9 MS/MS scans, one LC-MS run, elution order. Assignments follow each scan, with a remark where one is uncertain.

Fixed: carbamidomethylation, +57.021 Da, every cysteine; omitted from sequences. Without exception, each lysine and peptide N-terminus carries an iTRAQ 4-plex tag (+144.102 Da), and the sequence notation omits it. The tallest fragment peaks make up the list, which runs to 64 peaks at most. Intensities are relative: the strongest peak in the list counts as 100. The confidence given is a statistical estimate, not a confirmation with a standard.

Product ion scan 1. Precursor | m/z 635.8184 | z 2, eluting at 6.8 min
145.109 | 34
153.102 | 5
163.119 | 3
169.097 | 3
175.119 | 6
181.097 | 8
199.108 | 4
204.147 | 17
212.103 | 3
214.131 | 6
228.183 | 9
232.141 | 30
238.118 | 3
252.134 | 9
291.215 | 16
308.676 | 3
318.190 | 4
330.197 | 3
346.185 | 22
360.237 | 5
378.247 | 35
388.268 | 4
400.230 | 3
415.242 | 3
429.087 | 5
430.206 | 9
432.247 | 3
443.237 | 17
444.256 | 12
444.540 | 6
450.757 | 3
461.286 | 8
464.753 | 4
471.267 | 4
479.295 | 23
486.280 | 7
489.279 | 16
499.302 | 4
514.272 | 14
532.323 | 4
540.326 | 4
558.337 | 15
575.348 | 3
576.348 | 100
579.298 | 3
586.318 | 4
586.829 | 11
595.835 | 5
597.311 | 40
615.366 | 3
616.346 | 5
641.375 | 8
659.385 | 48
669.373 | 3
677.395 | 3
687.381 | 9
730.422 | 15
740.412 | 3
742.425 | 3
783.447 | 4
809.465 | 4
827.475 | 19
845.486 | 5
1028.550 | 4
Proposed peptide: SNPAT(+79.97)PTSK (0.99)
Monoisotopic mass: 1269.6210 Da | Taxon: Homo sapiens | Precursor neutral mass: 1269.622 Da
Ions assigned: 145.109 (cleaved tag), 169.097 (internal PA), 181.097 (internal PT-H2O), 199.108 (internal PT), 204.147 (a1), 212.103 (internal NP), 232.141 (b1), 291.215 (y1), 318.190 (a2), 330.197 (y5-H3PO4++), 346.185 (b2), 360.237 (y2-H2O), 378.247 (y2), 415.242 (a3), 443.237 (b3), 461.286 (y3-H2O), 471.267 (y8-H3PO4++), 479.295 (y3), 486.280 (a4), 514.272 (b4), 558.337 (y4-H2O), 576.348 (y4), 586.829 (precursor-H3PO4++), 597.311 (b5-H3PO4), 659.385 (y5-H3PO4), 730.422 (y6-H3PO4), 827.475 (y7-H3PO4)

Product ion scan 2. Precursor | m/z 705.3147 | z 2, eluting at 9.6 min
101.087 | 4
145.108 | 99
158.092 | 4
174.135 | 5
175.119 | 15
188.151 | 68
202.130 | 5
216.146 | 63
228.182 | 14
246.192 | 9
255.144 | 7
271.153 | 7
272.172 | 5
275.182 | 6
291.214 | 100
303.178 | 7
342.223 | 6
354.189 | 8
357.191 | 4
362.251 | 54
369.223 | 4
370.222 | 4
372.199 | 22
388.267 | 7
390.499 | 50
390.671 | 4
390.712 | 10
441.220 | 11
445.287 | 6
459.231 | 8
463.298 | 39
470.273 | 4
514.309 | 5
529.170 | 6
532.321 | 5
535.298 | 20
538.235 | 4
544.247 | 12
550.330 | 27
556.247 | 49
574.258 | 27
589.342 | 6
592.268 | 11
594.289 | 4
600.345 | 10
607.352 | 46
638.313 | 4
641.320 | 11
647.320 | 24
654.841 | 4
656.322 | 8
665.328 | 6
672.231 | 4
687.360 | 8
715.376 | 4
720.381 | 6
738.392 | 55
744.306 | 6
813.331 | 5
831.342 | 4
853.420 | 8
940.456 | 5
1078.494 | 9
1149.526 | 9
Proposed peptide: ASS(+79.97)SDMGSTAK (0.95)
Monoisotopic mass: 1408.6149 Da | Taxon: Homo sapiens | Precursor neutral mass: 1408.615 Da
Ions assigned: 145.108 (cleaved tag), 188.151 (a1), 216.146 (b1), 275.182 (a2), 291.214 (y1), 303.178 (b2), 362.251 (y2), 372.199 (b3-H3PO4), 445.287 (y3-H2O), 459.231 (b4-H3PO4), 463.298 (y3), 532.321 (y4-H2O), 550.330 (y4), 574.258 (b5-H3PO4), 589.342 (y5-H2O), 607.352 (y5), 656.322 (precursor-H3PO4++), 672.231 (b5), 720.381 (y6-H2O), 738.392 (y6), 853.420 (y7), 940.456 (y8)

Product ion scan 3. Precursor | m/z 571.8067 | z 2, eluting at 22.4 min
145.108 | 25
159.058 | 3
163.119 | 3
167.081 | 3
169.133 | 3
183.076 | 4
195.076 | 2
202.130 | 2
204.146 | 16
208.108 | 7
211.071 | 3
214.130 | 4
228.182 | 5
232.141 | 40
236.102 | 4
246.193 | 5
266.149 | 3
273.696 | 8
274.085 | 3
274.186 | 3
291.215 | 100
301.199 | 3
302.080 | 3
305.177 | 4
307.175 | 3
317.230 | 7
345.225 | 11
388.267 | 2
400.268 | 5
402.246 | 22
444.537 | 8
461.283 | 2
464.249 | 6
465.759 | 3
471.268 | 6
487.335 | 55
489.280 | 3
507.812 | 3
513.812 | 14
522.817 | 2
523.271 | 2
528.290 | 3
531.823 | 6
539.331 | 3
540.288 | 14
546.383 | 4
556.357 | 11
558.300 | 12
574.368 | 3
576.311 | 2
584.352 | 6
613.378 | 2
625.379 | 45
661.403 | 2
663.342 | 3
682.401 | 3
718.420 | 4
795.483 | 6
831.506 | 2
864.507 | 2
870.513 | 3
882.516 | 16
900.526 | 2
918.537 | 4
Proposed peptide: SLGSS(+79.97)PVK (0.85); alternatively SLGS(+79.97)SPVK (0.10)
These differ only in where the modification sits.
Monoisotopic mass: 1141.5988 Da | Taxon: Homo sapiens | Precursor neutral mass: 1141.599 Da
Ions assigned for the leading candidate: 145.108 (cleaved tag), 204.146 (a1), 232.141 (b1), 274.186 (y1-NH3), 291.215 (y1), 317.230 (a2), 345.225 (b2), 402.246 (b3), 461.283 (a4), 471.268 (b4-H2O), 487.335 (y3), 489.280 (b4), 522.817 (precursor-H3PO4++), 556.357 (y4-H3PO4), 558.300 (b5-H3PO4)

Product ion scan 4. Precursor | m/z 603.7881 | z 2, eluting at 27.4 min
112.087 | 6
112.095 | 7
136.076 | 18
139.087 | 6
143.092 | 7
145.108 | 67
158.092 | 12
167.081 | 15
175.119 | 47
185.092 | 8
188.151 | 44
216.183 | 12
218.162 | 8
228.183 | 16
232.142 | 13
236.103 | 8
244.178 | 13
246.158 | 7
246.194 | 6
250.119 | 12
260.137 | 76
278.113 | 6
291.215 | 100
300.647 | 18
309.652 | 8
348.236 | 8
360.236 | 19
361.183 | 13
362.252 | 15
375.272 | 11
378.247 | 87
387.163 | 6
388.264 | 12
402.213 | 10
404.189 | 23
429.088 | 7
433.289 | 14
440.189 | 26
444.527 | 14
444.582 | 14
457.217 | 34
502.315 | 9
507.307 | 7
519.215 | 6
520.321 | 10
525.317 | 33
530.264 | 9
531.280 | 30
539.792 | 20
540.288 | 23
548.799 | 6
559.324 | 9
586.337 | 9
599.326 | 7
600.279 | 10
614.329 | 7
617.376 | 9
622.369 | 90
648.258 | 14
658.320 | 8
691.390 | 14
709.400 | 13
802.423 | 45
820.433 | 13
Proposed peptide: VSLDEDNDR (0.90)
Monoisotopic mass: 1205.5646 Da | Taxon: Homo sapiens | Precursor neutral mass: 1205.562 Da
Ions assigned: 112.087 (imm. R-NH3), 145.108 (cleaved tag), 158.092 (y1-NH3), 175.119 (y1), 216.183 (a1), 244.178 (b1), 387.163 (y3-NH3), 404.189 (y3), 519.215 (y4), 559.324 (b4), 648.258 (y5)

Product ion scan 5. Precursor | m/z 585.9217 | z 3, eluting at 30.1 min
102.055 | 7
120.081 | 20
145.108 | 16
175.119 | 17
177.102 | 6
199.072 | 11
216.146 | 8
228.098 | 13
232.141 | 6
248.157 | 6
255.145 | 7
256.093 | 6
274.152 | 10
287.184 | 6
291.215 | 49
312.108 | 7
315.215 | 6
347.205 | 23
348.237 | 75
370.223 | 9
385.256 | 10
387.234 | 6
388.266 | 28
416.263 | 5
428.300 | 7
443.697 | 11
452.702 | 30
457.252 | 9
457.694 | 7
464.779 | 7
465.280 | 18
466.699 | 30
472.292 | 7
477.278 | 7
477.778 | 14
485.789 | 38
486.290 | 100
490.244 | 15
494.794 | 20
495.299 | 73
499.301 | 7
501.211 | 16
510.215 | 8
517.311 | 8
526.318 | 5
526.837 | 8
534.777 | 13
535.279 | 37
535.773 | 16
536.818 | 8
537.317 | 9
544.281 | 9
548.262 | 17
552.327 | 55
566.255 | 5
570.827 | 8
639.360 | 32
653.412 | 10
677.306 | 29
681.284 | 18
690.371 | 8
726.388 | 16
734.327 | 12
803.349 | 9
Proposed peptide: AATCEGS(+79.97)ESSGFGK (0.98)
Monoisotopic mass: 1754.7426 Da | Taxon: Homo sapiens | Precursor neutral mass: 1754.743 Da
Ions assigned: 102.055 (imm. E), 120.081 (imm. F), 145.108 (cleaved tag), 216.146 (b1), 248.157 (y3++), 287.184 (b2), 291.215 (y1), 348.237 (y2), 370.223 (b3-H2O), 548.262 (b4), 552.327 (y4), 639.360 (y5), 677.306 (b5), 726.388 (y6), 734.327 (b6), 803.349 (b7-H3PO4)

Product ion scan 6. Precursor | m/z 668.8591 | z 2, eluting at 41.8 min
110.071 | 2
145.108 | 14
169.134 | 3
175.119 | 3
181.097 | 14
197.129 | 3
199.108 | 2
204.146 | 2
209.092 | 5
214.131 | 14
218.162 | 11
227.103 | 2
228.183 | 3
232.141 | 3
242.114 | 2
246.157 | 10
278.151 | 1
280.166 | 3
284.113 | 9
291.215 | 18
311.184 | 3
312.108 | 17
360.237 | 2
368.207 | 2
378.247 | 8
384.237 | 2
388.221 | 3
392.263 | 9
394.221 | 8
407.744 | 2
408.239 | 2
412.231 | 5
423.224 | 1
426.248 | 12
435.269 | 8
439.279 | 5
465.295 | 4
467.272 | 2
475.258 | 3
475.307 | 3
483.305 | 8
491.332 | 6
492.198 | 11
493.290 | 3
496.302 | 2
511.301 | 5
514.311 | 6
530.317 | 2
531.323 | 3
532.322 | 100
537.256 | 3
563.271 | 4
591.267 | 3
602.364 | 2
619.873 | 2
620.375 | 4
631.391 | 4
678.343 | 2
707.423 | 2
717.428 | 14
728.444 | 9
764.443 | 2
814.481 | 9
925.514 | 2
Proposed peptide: S(+79.97)PTVPVPGSK (0.99)
Monoisotopic mass: 1335.7043 Da | Taxon: Homo sapiens | Precursor neutral mass: 1335.704 Da
Ions assigned: 145.108 (cleaved tag), 169.134 (internal VP-CO), 181.097 (internal PT-H2O), 197.129 (internal VP), 199.108 (internal PT), 242.114 (internal PGS), 284.113 (a1), 291.215 (y1), 311.184 (b2-H3PO4), 312.108 (b1), 360.237 (y2-H2O), 378.247 (y2), 412.231 (b3-H3PO4), 435.269 (y3), 492.198 (b3-H2O), 511.301 (b4-H3PO4), 514.311 (y4-H2O), 532.322 (y4), 591.267 (b4-H2O), 619.873 (precursor-H3PO4++), 631.391 (y5), 707.423 (b6-H3PO4), 728.444 (y6)

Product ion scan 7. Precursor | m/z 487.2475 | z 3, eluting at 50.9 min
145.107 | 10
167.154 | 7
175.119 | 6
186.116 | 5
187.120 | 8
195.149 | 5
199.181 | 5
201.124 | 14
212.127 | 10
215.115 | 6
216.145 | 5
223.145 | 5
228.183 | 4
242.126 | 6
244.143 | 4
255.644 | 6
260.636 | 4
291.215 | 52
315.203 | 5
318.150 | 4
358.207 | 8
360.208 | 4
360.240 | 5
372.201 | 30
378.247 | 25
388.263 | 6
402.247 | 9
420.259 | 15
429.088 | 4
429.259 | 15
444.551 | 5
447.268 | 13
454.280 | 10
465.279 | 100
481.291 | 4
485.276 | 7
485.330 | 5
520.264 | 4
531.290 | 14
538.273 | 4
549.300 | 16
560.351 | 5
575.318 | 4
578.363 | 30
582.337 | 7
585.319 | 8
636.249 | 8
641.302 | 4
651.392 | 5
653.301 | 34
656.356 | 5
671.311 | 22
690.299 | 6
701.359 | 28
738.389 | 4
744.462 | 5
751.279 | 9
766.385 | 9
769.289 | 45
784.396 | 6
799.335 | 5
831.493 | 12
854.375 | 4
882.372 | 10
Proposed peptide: ASS(+79.97)PSDIISSK (0.80); alternatively AS(+79.97)SPSDIISSK (0.15)
These differ only in where the modification sits.
Taxon: Homo sapiens | Precursor neutral mass: 1458.721 Da
Ions assigned for the leading candidate: 201.124 (internal IS), 216.145 (b1), 291.215 (y1), 360.240 (y2-H2O), 372.201 (b3-H3PO4), 378.247 (y2), 447.268 (y3-H2O), 465.279 (y3), 560.351 (y4-H2O), 578.363 (y4), 636.249 (b5-H2O), 671.311 (b6-H3PO4), 751.279 (b6-H2O), 769.289 (b6), 784.396 (b7-H3PO4), 854.375 (a7), 882.372 (b7)

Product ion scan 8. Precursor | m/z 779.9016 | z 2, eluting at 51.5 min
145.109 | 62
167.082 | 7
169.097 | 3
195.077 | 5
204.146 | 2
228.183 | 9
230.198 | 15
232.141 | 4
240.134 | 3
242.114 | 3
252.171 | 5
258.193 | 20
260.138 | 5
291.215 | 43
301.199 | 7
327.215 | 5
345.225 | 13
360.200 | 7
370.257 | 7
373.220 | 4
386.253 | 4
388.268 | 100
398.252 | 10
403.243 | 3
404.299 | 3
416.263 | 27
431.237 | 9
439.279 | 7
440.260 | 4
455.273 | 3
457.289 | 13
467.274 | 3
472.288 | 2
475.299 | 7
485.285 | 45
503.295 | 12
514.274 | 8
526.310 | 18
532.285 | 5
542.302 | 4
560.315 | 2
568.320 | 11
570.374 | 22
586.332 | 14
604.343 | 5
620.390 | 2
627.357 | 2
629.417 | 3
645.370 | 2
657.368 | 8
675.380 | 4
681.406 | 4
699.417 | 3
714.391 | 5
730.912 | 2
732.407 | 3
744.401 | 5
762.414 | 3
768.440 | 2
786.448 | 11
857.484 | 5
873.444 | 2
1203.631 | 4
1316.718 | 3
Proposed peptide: LSASTASELS(+79.97)PK (0.98)
Monoisotopic mass: 1557.7895 Da | Taxon: Homo sapiens | Precursor neutral mass: 1557.789 Da
Ions assigned: 145.109 (cleaved tag), 230.198 (a1), 258.193 (b1), 291.215 (y1), 327.215 (b2-H2O), 345.225 (b2), 370.257 (y2-H2O), 388.268 (y2), 398.252 (b3-H2O), 416.263 (b3), 457.289 (y3-H3PO4), 475.299 (a4), 485.285 (b4-H2O), 503.295 (b4), 570.374 (y4-H3PO4), 586.332 (b5-H2O), 604.343 (b5), 657.368 (b6-H2O), 675.380 (b6), 699.417 (y5-H3PO4), 730.912 (precursor-H3PO4++), 744.401 (b7-H2O), 762.414 (b7), 786.448 (y6-H3PO4), 857.484 (y7-H3PO4), 873.444 (b8-H2O), 1203.631 (y11-H3PO4)

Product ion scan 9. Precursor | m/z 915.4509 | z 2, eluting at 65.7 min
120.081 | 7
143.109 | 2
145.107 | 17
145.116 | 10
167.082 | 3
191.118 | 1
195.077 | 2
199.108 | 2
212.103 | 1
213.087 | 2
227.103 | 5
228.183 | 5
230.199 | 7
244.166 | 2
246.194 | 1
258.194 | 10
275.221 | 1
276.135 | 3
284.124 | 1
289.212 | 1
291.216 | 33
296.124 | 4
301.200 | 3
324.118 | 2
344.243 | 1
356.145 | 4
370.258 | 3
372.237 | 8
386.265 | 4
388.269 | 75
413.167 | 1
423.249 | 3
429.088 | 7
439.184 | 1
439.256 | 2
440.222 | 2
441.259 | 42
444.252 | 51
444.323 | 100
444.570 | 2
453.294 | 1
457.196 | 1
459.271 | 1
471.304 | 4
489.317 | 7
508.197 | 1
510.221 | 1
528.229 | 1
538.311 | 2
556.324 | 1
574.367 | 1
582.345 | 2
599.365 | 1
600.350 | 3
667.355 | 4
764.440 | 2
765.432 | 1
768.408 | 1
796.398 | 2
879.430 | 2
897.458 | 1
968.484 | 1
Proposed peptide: LNS(+79.97)PEETAFQTPK (0.85); alternatively LNSPEET(+79.97)AFQTPK (0.15)
These differ only in where the modification sits.
Monoisotopic mass: 1828.8852 Da | Taxon: Homo sapiens | Precursor neutral mass: 1828.887 Da
Ions assigned for the leading candidate: 120.081 (imm. F), 199.108 (internal TP), 227.103 (internal PE), 230.199 (a1), 258.194 (b1), 276.135 (internal FQ), 291.216 (y1), 344.243 (a2), 356.145 (internal PEE), 370.258 (y2-H2O), 372.237 (b2), 388.269 (y2), 441.259 (b3-H3PO4), 457.196 (internal PEET), 471.304 (y3-H2O), 489.317 (y3), 528.229 (internal PEETA), 538.311 (b4-H3PO4), 599.365 (y4-H2O), 600.350 (y4-NH3), 667.355 (b5-H3PO4), 764.440 (y5), 796.398 (b6-H3PO4), 968.484 (b8-H3PO4)

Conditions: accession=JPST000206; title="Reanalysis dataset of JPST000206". Species of origin: Homo sapiens. Conditions of this sample: strain: HCT116; material: cells; extract: IMAC phosphopeptide enrichment; itraq mix: metastatic clone (116, 117) and non-metastatic parent clone (114, 115). Peptides were generated by digestion with trypsin. MS used: LTQ Orbitrap Velos.